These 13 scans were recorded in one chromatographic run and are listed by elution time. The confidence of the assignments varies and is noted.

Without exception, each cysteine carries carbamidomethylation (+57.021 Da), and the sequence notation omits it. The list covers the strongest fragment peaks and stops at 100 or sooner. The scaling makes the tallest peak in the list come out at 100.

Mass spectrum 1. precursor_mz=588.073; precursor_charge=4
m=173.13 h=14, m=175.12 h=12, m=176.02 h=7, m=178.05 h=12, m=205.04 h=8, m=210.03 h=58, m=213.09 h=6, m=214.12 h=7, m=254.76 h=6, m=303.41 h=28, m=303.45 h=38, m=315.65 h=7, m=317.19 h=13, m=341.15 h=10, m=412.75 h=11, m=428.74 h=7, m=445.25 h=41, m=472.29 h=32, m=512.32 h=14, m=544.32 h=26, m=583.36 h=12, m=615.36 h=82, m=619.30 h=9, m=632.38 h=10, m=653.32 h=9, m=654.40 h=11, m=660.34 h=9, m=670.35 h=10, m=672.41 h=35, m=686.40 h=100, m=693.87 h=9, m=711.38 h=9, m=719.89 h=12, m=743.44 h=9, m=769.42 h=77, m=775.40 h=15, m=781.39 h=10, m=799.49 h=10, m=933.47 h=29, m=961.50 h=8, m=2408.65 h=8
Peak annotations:
* 175.12 = y1 +R
* 317.19 = y3 +AA
* 445.25 = y4 +Q
* 544.32 = y5 +V
* 615.36 = y6 +A
* 686.40 = y7 +A
* 799.49 = y8 +L
* 512.32 = b5
* 583.36 = b6 +A
* 654.40 = b7 +A
* 769.42 = b8 +D
* 711.38 = b14++
* 775.40 = b15++ +Q
* 213.09 = internal DP
* 341.15 = internal PDQ
* 653.32 = internal PSKPDQ
Suggested sequence: KLAQAAADPSKPDQQLAAVQAAR picked at isotope +1
Reliability: confident, 99%
Mods: none
Formula: C100H170N32O33
Theoretical neutral mass: 2347.2608 Da
Share of listed intensity explained: 53%
Bonds covered: 12 of 22
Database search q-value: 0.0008
Order not shown by the fragments: K1-A5, P9-Q14

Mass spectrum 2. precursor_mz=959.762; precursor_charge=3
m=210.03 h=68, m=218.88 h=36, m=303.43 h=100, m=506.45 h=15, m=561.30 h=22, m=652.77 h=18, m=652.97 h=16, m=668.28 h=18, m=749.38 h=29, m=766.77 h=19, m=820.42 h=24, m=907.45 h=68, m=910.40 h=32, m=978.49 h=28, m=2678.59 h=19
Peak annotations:
* 561.30 = y7
* 749.38 = y9 +ST
* 820.42 = y10 +A
* 907.45 = y11 +S
* 978.49 = y12 +A
* 668.28 = b6
* 910.40 = b8 +LE
Suggested sequence: HSWDAALEANGGGTGSDASNASASTTAGGGAK picked at isotope +1
Reliability: tentative, 50%
Other possibilities: HSWDAALEAN[+0.9840]GGGTGSDASNASASTTAGGGAK (doubtful, 5%)
A deamidated peptide is hard to tell from a heavier isotope of the unmodified one.

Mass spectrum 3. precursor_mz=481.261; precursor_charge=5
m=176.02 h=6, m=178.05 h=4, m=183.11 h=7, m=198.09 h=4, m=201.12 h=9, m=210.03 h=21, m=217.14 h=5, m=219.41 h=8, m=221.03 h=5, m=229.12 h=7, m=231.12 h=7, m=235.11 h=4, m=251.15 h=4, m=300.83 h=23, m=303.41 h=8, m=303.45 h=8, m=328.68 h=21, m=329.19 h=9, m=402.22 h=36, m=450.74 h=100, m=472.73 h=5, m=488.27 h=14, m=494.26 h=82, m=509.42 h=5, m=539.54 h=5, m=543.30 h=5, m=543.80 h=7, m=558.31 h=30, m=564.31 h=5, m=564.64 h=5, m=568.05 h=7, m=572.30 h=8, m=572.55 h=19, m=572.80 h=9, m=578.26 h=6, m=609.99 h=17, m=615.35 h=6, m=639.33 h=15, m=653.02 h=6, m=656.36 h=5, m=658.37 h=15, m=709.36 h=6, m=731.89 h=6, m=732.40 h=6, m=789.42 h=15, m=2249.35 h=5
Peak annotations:
* 329.19 = y3 +PGR
* 656.36 = y7
* 328.68 = y7++
* 402.22 = y8++ +F
* 450.74 = y9++ +P
* 300.83 = y9+++
* 494.26 = y10++ +S
* 558.31 = y11++ +K
* 658.37 = y13++ +SL
* 731.89 = y14++ +F
* 488.27 = y14+++
* 789.42 = y15++ +D
* 564.31 = y16+++ +I
* 609.99 = y17+++ +H
* 229.12 = b2 +LD
* 572.30 = b5 +SQK
* 709.36 = b6 +H
* 639.33 = y7-NH3
* 201.12 = a2
* 235.11 = internal FS
* 251.15 = internal HI
* 732.40 = y14++ M+1
Suggested sequence: LDSQKHIDFSLKSPFGGGRPGR picked at isotope +3
Reliability: confident, 99%
Mods: none
Formula: C106H167N33O31
Theoretical neutral mass: 2398.2506 Da
Share of listed intensity explained: 72%
Bonds covered: 12 of 21
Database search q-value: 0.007
Order not shown by the fragments: L1-D2, S3-K5, S10-L11, G16-R19, P20-R22

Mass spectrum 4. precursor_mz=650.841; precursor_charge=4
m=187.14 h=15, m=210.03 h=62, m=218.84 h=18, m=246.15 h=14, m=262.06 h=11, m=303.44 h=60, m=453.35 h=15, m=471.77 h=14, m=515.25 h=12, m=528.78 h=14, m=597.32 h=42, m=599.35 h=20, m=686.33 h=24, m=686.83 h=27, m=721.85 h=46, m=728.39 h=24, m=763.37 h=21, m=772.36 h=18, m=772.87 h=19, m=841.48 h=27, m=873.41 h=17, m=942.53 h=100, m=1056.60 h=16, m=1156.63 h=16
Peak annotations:
* 599.35 = y5
* 728.39 = y6 +E
* 841.48 = y7 +L
* 942.53 = y8 +T
* 471.77 = y8++
* 873.41 = b7
* 686.33 = b12++
* 721.85 = b13++ +A
* 772.36 = b14++ +T
* 515.25 = b14+++
* 763.37 = b14-H2O++
* 686.83 = b12++ M+1
* 772.87 = b14++ M+1
Suggested sequence: KLCERGEPIACGATITLEHLTTK picked at isotope +2
Reliability: fairly confident, 90%
Mods: only the fixed ones
Formula: C110H188N32O36S2
Theoretical neutral mass: 2597.3305 Da
Share of listed intensity explained: 57%
Bonds covered: 8 of 22
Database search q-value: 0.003
Order not shown by the fragments: K1-E7, P8-G12, H19-K23

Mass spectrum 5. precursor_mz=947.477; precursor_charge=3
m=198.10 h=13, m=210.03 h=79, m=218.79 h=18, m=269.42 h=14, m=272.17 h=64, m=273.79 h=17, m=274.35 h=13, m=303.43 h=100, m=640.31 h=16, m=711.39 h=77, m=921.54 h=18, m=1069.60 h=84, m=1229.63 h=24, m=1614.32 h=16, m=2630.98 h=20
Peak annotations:
* 272.17 = y2 +PR
* 1069.60 = y9
* 1229.63 = y10 +C
* 711.39 = b6
* 921.54 = b8 +PI
* 640.31 = internal PIGWGE
Suggested sequence: NRIPMVPIGWGEMQCPQTTIKEPR picked at isotope +2
Reliability: doubtful, 35%
Other possibilities: NRIPMVPIGWGEMQ[+0.9840]CPQTTIKEPR picked at isotope +1 (doubtful, 25%)
A deamidated peptide is hard to tell from a heavier isotope of the unmodified one.

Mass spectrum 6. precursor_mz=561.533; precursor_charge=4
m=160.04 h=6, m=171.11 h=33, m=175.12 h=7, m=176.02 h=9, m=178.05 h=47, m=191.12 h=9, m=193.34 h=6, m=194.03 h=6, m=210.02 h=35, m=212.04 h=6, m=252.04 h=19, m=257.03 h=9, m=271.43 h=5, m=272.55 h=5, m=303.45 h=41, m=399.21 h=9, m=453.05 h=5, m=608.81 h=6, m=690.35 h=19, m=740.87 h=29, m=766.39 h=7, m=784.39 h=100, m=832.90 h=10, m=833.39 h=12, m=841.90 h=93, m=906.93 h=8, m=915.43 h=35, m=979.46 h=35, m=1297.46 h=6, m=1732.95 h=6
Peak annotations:
* 175.12 = y1 +R
* 399.21 = y3 +HS
* 608.81 = y10++
* 690.35 = y11++ +Y
* 740.87 = y12++ +T
* 784.39 = y13++ +S
* 841.90 = y14++ +D
* 915.43 = y15++ +F
* 979.46 = y17++ +GA
* 171.11 = b2 +GI
* 832.90 = y14-H2O++
* 833.39 = y14-NH3++
* 906.93 = y15-NH3++
Suggested sequence: GIIGAFDSTYARDFSQLHSR picked at isotope +2
Reliability: confident, 99%
Mods: none
Formula: C99H149N29O31
Theoretical neutral mass: 2240.0974 Da
Share of listed intensity explained: 63%
Bonds covered: 10 of 19
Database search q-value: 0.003
Order not shown by the fragments: G1-I2, G4-A5, A11-L17, H18-S19

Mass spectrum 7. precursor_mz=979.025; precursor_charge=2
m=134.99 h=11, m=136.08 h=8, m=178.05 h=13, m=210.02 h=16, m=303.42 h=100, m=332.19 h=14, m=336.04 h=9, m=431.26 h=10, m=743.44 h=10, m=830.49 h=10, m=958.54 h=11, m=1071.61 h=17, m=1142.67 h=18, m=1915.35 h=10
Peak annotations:
* 332.19 = y3 +GQK
* 431.26 = y4 +V
* 743.44 = y8
* 830.49 = y9 +S
* 958.54 = y10 +Q
* 1071.61 = y11 +I
* 1142.67 = y12 +A
Suggested sequence: GLGLDETGAAIQSAAGLVGQK picked at isotope +1
Reliability: fairly confident, 90%
Mods: none
Formula: C83H142N24O30
Theoretical neutral mass: 1955.0324 Da
Share of listed intensity explained: 35%
Bonds covered: 7 of 20
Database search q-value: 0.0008
Order not shown by the fragments: G1-A9, A14-L17, G19-K21

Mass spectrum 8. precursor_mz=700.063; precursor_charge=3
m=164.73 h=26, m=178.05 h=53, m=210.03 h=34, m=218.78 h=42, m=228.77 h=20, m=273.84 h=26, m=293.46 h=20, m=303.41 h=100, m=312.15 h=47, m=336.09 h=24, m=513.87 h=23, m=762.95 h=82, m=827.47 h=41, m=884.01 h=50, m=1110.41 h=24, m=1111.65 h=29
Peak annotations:
* 1111.65 = y9
* 762.95 = y14++
* 827.47 = y15++ +E
* 884.01 = y16++ +L
* 312.15 = b3-H2O
Suggested sequence: DTLLEGVSGILEHSLTKKR picked at isotope +2
Reliability: tentative, 60%

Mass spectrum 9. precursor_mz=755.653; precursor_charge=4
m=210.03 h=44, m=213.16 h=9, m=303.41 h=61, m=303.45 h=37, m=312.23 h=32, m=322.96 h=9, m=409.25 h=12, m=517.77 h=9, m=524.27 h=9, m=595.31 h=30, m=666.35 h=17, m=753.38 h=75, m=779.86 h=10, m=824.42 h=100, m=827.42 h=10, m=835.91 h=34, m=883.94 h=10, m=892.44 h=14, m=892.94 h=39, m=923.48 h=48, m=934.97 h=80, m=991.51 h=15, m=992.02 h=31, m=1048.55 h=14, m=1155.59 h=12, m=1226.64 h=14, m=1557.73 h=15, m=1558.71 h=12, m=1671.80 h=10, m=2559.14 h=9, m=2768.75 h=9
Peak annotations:
* 409.25 = y3 +YVK
* 524.27 = y4 +D
* 595.31 = y5 +A
* 666.35 = y6 +A
* 753.38 = y7 +S
* 824.42 = y8 +A
* 923.48 = y9 +V
* 312.23 = b3 +VVL
* 934.97 = b18++
* 991.51 = b19++ +I
* 213.16 = internal VL
* 992.02 = b19++ M+1
Suggested sequence: VVLLTDDAGNRAKAEAEDILVASAADYVK picked at isotope +2
Reliability: fairly confident, 90%
Mods: none
Formula: C131H217N35O46
Theoretical neutral mass: 3016.5717 Da
Share of listed intensity explained: 55%
Bonds covered: 10 of 28
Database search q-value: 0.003
Order not shown by the fragments: V1-L3, L4-D18, Y27-K29

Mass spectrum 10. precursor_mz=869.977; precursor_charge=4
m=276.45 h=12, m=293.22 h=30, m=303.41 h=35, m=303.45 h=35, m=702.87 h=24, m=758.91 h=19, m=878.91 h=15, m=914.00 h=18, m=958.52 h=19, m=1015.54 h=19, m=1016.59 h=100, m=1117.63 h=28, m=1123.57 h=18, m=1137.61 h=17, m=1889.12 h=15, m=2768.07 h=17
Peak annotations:
* 1016.59 = y8
* 1117.63 = y9 +T
* 1137.61 = b11
* 758.91 = b14++ +EHL
* 958.52 = b18++
* 1015.54 = b19++ +N
* 914.00 = b17-H2O++
Suggested sequence: LLGIRPDTAAEEHLLSQANQSLTPNIFEKLR picked at isotope +2
Reliability: tentative, 55%

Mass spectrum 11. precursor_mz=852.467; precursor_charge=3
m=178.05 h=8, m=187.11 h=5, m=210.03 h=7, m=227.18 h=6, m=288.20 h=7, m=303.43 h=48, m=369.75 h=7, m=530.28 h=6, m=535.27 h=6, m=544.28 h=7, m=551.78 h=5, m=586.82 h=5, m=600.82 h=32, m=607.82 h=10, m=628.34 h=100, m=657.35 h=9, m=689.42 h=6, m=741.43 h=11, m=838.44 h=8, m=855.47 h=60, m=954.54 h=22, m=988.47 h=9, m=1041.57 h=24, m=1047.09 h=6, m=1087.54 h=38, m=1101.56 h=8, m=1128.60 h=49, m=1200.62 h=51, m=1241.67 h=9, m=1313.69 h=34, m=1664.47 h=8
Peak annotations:
* 288.20 = y2 +LR
* 628.34 = y6
* 741.43 = y7 +L
* 855.47 = y8 +N
* 954.54 = y9 +V
* 1041.57 = y10 +S
* 1128.60 = y11 +S
* 988.47 = b9
* 1087.54 = b10 +V
* 544.28 = b10++
* 1200.62 = b11 +L
* 600.82 = b11++
* 657.35 = b12++ +L
* 838.44 = y8-NH3
* 535.27 = b10-H2O++
* 187.11 = a2
* 227.18 = internal LL
Suggested sequence: VDTNSRLDSVLLLSSVNLPGGELR picked at isotope +1
Reliability: fairly confident, 90%
Mods: none
Formula: C109H188N32O38
Theoretical neutral mass: 2553.3762 Da
Share of listed intensity explained: 73%
Bonds covered: 11 of 23
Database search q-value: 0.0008
Order not shown by the fragments: V1-S9, P19-E22, L23-R24

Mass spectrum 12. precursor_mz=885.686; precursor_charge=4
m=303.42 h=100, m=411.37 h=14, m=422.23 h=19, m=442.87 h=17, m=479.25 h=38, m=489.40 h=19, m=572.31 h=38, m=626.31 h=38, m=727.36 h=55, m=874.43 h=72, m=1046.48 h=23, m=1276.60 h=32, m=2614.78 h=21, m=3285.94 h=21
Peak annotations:
* 422.23 = y4
* 479.25 = y5 +G
* 626.31 = y6 +F
* 727.36 = y7 +T
* 874.43 = y8 +F
* 572.31 = b5
* 1046.48 = b9
Suggested sequence: KNDITPFDDPSSLEFLTMKNDAALFTFGSTSK picked at isotope +2
Reliability: tentative, 50%
Other possibilities: KNDITPFDDPSSLEFLTMKN[+0.9840]DAALFTFGSTSK picked at isotope +1 (doubtful, 10%)
A deamidated peptide is hard to tell from a heavier isotope of the unmodified one.

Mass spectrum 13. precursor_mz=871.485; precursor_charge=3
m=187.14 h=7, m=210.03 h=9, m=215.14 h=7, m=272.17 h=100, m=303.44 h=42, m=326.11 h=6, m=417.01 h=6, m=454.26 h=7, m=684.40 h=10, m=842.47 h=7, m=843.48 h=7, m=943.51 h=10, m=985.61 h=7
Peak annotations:
* 272.17 = y2 +PR
* 684.40 = y6
* 842.47 = y8 +SA
* 943.51 = y9 +T
* 215.14 = b2 +TI
* 454.26 = b5-H2O
* 187.14 = a2
* 843.48 = y8 M+1
Suggested sequence: TIASVLQSQIIANDTLTSAALLDPR picked at isotope +1
Reliability: tentative, 60%

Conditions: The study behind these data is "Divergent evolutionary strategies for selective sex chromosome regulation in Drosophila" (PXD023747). Source organism: Drosophila virilis. Sample conditions: treatment: FLAG-only control pull-down; extract: anti-FLAG affinity purification, on-bead tryptic digest. enzyme=trypsin. Fragmentation: HCD; instrument: Q Exactive HF.